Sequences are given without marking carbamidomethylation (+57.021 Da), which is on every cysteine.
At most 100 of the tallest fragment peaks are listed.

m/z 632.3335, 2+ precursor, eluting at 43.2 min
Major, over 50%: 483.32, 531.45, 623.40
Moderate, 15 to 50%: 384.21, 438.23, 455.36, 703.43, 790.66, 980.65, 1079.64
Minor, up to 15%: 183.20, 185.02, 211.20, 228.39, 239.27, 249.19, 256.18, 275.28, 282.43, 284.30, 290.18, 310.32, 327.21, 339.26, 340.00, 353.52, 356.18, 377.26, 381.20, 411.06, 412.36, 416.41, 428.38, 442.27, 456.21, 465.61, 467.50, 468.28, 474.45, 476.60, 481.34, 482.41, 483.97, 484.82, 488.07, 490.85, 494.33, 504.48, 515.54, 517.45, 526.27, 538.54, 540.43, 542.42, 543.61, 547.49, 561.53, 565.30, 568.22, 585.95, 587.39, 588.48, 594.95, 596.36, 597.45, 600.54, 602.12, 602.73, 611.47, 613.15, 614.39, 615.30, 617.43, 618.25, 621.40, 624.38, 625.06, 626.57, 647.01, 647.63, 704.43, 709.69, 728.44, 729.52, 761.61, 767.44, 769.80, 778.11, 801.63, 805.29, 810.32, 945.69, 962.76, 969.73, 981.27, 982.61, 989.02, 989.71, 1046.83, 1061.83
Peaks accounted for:
275.28,y3+ +GAK
517.45,y5+ +EL
703.43,y7+ +GE
790.66,y8+ +S
980.65,y9+ +W(+3.99)
1079.64,y10+ +V
540.43,y10++
284.30,b3+ +AIV
474.45,b4+ +W(+3.99)
561.53,b5+ +S
989.71,b9+
531.45,y10-H2O++
623.40,parent-H2O++
704.43,y7+ isotope
Interpretation: AIVW(+3.99)SGEELGAK
How sure: good
Molecular formula: C56H90N14O19 | Mass error: +1.4 ppm | Explained intensity: 36% | Cleavages seen: 6 of 11 | Neutral mass: 1262.652 Da

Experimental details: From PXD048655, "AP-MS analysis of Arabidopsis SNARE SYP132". The sample was taken from Arabidopsis thaliana. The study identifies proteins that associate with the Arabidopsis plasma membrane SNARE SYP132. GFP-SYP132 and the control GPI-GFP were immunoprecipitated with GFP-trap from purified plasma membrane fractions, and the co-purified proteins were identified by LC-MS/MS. Sample conditions: material: plasma membrane fraction, GFP-trap co-immunoprecipitate. Proteins were proteolysed with trypsin. Spectra were recorded on LTQ Orbitrap Elite using CID fragmentation. Fragment masses are of low resolution, good to about 0.5 m/z.